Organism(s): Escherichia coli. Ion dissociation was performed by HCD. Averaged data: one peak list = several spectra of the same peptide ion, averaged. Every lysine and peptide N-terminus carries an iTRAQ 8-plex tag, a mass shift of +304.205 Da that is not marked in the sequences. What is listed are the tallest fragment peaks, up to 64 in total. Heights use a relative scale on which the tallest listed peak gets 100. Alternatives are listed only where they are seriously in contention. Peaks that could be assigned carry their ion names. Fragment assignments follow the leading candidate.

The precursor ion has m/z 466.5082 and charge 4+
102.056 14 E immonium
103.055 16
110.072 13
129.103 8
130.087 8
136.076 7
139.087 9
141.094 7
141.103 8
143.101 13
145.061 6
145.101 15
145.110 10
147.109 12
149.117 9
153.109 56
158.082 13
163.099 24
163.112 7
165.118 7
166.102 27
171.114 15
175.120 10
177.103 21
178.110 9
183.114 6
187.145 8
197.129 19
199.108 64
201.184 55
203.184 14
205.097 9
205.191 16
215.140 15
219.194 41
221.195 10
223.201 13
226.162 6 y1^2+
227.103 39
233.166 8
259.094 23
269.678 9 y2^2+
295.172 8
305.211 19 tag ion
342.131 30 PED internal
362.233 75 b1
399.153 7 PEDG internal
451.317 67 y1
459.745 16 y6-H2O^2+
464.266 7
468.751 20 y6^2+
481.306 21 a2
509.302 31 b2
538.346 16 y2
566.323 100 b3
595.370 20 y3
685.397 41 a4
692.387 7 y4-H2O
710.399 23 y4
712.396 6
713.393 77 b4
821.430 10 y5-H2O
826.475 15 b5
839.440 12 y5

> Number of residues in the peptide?
Length: 12 residues.

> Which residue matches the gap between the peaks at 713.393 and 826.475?
The match is leucine or isoleucine (L/I): gap 113.082, residue mass 113.084.

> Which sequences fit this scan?
- GFGFITPEDGSK 99%

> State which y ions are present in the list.
y1, y2, y3, y4, y5 and y6.